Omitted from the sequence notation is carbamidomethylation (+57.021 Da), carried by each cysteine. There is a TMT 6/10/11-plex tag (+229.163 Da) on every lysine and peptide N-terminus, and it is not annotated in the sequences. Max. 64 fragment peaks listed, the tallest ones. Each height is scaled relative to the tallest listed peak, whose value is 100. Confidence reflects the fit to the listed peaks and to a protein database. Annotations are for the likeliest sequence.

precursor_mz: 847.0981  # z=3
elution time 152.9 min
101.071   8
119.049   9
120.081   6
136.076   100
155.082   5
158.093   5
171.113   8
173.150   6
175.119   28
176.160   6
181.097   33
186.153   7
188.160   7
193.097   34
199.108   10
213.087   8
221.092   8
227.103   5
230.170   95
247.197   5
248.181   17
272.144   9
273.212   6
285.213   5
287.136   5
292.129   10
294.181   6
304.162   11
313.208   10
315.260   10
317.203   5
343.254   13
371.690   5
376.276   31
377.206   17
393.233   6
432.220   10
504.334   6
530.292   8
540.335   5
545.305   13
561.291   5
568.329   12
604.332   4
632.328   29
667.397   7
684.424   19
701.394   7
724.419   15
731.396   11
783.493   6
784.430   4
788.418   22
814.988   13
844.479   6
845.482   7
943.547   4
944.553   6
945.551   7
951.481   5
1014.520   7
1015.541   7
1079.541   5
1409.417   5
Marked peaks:
101.07 Q immonium
136.08 Y immonium
158.09 y1-NH3
175.12 y1
230.17 intact tag
287.14 y2-NH3
304.16 y2
377.21 b1
432.22 y3
545.31 y4
561.29 b3
568.33 b4-CH4SO
604.33 a4
632.33 b4
667.40 b5-CH4SO
701.39 y6
724.42 b6-CH4SO
731.40 b5
784.43 y7-CH4SO
788.42 b6
951.48 b7
1014.52 y9-CH4SO
1015.54 b8-CH4SO
1079.54 b8
Best candidate: M[Oxidation]PSAVGYQPTLATEM[Oxidation]GVLQER, very high
Chemical formula: C106[13C]4H180N27[15N]O36S2; Intensity explained: 53%; Protein match: ATP synthase subunit beta, chloroplastic (atpB, Q4G3C8); Taxon: Emiliania huxleyi; Neutral mass: 2538.272 Da; Order not shown by the fragments: P2-S3, P9-M15, G16-V17

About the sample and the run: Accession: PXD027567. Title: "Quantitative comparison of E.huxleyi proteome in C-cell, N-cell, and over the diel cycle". Derived from Emiliania huxleyi. Enzyme used for proteolysis: trypsin. Peptides were fragmented with HCD and the spectra were recorded on Q Exactive HF.